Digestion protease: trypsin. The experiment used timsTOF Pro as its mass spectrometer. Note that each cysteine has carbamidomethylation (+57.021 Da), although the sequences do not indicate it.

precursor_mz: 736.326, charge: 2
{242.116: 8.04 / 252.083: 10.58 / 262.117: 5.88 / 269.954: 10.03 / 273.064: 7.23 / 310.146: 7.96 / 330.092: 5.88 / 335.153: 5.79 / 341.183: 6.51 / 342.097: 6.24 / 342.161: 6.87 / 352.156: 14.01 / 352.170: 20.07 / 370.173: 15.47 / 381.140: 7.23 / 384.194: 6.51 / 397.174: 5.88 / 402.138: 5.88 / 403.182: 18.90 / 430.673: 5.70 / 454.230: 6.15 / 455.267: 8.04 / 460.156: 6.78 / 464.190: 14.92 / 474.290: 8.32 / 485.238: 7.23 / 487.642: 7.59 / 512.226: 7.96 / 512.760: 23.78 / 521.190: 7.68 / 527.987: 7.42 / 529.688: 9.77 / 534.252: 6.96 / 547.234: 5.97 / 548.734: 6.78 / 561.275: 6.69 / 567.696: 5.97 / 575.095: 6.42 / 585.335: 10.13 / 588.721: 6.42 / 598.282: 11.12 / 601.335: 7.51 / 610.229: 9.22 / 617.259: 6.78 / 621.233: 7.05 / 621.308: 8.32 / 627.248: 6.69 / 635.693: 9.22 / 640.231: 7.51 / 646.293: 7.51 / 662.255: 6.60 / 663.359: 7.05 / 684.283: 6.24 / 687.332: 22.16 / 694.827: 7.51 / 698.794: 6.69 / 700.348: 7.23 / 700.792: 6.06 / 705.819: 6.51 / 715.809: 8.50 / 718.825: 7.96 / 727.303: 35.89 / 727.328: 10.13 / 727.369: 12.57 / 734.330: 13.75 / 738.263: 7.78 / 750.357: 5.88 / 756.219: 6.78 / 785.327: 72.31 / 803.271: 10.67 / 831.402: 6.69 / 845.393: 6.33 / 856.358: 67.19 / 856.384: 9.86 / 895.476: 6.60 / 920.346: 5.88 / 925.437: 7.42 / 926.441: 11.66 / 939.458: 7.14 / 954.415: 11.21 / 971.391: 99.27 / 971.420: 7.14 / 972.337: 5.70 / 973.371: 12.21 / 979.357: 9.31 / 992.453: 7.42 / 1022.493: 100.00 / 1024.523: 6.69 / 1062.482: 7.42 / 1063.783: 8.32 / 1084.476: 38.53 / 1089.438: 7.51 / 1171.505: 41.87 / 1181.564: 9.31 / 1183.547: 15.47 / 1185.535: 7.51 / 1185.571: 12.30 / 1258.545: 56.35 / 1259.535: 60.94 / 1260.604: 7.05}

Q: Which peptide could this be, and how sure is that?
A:
1. NVSSIDAGTYECR (prob. 99%)

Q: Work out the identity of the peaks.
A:
* 971.391 = y8
* 785.327 = y6
* 856.358 = y7
* 1258.545 = y11
* 1171.505 = y10
* 1084.476 = y9
* 687.332 = b7
* 403.182 = int SSID
* 370.173 = b4-H2O
* 464.190 = y3
* 598.282 = b6-H2O
* 727.328 = p-H2O++
* 610.229 = y4-NH3
* 627.248 = y4
* 845.393 = b9
* 335.153 = y2

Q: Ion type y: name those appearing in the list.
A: y2, y3, y4, y6, y7, y8, y9, y10 and y11.

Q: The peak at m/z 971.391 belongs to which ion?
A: The ion at m/z 971.391 is y8, corresponding to the last 8 residues (DAGTYECR), charge 1+.

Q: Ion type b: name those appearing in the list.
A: b7 and b9.

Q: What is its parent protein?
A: Ig-like domain-containing protein (A0A8C9XCL0, Sander lucioperca), residues 92 to 104.